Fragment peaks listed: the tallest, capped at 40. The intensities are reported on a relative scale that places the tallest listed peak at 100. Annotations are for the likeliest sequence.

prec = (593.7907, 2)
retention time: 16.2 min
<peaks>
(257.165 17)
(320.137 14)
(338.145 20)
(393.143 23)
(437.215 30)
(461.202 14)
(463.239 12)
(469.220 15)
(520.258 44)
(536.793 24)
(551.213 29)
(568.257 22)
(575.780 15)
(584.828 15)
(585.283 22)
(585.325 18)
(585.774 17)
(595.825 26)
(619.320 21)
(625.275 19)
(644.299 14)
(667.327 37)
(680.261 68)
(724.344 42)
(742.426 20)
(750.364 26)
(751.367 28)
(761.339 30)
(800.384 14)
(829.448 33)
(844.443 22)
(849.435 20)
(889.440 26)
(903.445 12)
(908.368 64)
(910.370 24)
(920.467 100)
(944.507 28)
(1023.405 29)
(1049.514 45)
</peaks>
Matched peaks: 463.239 is y4, 520.258 is y5 +G, 619.320 is y6 +V, 750.364 is y7 +M, 849.435 is y8 +V, 920.467 is y9 +A, 1049.514 is y10 +Q(deam), 338.145 is b3 +HQ(deam)A, 437.215 is b4 +V, 568.257 is b5 +M, 667.327 is b6 +V, 724.344 is b7 +G, 903.445 is y9-NH3, 320.137 is b3-H2O, 585.283 is parent-NH3²⁺
Sequence: HQ(deam)AVMVGMGQK, probability 99%
Formula: C49H83N15O15S2; Calculated monoisotopic mass: 1185.5634 Da; Error: +2.9 ppm; Matched intensity: 42%; Cleavages seen: 7 of 10; Observed mass: 1185.567 Da; Order not fixed by the main ion series: M8-K11

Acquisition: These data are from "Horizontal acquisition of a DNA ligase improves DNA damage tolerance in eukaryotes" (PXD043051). The sample was sourced from Adineta vaga. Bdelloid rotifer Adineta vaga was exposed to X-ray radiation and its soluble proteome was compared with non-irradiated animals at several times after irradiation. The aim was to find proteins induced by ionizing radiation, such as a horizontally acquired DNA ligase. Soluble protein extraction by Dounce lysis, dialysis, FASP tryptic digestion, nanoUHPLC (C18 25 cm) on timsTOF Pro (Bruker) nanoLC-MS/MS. Recorded for this sample: material: whole animal soluble protein extract. Digestion was done with trypsin. MS used: timsTOF Pro.